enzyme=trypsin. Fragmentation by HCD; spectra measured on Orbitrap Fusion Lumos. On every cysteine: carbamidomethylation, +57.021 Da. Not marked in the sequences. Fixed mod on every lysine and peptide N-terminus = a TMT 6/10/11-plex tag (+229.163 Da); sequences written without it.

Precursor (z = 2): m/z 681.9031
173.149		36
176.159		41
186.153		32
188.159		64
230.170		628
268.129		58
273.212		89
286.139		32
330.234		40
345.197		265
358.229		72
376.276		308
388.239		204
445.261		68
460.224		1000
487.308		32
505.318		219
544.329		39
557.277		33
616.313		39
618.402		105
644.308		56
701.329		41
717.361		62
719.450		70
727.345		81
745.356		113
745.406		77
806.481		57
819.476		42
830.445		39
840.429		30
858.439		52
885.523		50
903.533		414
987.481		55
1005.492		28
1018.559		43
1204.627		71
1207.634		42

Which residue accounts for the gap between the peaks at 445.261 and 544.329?
The difference is 99.068, which corresponds to valine (V), residue mass 99.068.

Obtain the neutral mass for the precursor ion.
1361.792 Da, the result of (m/z minus 1.00728) times 2.

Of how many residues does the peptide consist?
8 residues in total.

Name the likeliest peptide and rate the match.
  QSVSNLEK, probability 0.99

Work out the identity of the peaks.
| m/z | ion |
|---|---|
| 230.170 | tag ion |
| 330.234 | a1 |
| 358.229 | b1 |
| 376.276 | y1 |
| 445.261 | b2 |
| 487.308 | y2-H2O |
| 505.318 | y2 |
| 544.329 | b3 |
| 618.402 | y3 |
| 745.406 | b5 |
| 819.476 | y5 |
Probably co-isolated: DDPSTIEK, 2+, precursor 681.88. Ions: b2 460.224, b3 557.277, b4 644.308, y4 719.450, b5 745.356, y5 806.481, b6 858.439, y6 903.533, b7 987.481, y7 1018.559